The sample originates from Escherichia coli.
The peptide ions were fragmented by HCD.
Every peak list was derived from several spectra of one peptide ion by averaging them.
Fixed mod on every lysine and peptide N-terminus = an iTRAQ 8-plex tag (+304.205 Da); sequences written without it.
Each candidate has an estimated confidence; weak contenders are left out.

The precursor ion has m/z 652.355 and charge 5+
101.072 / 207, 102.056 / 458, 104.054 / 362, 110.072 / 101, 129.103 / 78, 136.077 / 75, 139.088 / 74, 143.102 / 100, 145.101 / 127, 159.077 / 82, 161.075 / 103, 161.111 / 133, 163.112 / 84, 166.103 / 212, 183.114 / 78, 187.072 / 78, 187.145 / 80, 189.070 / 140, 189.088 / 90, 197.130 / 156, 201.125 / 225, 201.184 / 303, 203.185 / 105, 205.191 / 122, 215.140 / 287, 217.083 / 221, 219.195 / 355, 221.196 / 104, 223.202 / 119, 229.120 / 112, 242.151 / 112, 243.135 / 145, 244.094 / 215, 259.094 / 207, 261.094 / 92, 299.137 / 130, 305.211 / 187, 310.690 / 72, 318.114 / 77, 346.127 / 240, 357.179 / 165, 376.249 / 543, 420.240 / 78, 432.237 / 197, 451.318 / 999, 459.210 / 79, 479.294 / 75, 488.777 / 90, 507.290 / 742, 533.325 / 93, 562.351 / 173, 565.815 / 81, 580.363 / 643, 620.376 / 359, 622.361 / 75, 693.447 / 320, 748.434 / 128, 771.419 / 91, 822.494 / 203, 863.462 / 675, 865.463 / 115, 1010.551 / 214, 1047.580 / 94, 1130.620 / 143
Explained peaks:
y1 451.318
y2 580.363
y3 693.447
y4 822.494
y6 1010.551
b1 376.249
b2 507.290
b3 620.376
b4 748.434
b5 863.462
b7 1047.580
y2-H2O 562.351
b8-H2O 1130.620
a2 479.294
internal TG 159.077
internal GM-CO 161.075
internal TV-H2O 183.114
internal TL-CO 187.145
internal GM 189.070
internal SE-CO 189.088
internal TL-H2O 197.130
internal TV 201.125
internal TL 215.140
internal SE 217.083
internal DI 229.120
internal LQ 242.151
internal EI 243.135
internal QD 244.094
internal EE 259.094
internal ME 261.094
internal GME 318.114
internal SEE 346.127
internal LQD 357.179
internal ISEE 459.210
imm. Q 101.072
imm. E 102.056
imm. M 104.054
intact tag 305.211
First choice: AMLQDIATLTGGTVISEEIGMELEK
Match confidence: 0.90
Modifications: only the fixed ones
Matched intensity: 75%
Bond coverage: 11 of 24
From protein: Chaperonin GroEL (groEL, P0A6F5)
Protein positions: 287-311
Order not fixed by the main ion series: I6-A7, T8-I19, G20-M21